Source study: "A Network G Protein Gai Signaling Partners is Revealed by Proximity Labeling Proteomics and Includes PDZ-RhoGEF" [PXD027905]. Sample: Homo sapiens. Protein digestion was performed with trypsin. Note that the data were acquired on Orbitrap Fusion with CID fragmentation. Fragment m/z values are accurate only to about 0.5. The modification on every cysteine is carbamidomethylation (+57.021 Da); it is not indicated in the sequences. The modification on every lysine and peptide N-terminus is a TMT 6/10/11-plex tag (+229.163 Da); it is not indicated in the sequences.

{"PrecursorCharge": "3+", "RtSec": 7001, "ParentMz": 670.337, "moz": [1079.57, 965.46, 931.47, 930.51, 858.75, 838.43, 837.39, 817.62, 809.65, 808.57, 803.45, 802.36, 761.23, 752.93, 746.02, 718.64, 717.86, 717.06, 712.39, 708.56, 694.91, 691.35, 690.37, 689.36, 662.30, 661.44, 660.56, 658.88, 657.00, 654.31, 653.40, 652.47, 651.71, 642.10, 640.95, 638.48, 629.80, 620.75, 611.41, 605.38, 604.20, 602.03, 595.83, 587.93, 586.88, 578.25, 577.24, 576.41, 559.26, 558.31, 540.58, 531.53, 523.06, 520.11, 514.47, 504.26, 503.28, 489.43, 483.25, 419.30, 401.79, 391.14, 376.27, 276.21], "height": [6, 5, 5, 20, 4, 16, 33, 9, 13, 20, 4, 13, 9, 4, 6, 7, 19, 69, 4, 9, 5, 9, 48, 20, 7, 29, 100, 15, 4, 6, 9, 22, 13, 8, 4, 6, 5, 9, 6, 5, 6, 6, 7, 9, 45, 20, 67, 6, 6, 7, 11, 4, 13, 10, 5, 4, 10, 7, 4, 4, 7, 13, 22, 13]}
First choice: AQEMLQNQFIGEDTR, probability 99%
Explained intensity: 63%
Protein: Bone morphogenetic protein receptor type-2 (BMPR2, Q13873)
Order taken from the database: A1-E3, T14-R15
Matched peaks: 276.21 y2; 391.14 y3; 520.11 y4; 577.24 y5; 690.37 y6; 837.39 y7; 419.30 y7(2+); 965.46 y8; 483.25 y8(2+); 1079.57 y9; 540.58 y9(2+); 604.20 y10(2+); 558.31 b3; 689.36 b4; 802.36 b5; 930.51 b6; 523.06 b7(2+); 586.88 b8(2+); 660.56 b9(2+); 717.06 b10(2+); 503.28 y4-17; 504.26 y4-17 iso1; 578.25 y5 iso1; 691.35 y6 iso1; 803.45 b5 iso1; 838.43 y7 iso1; 931.47 b6 iso1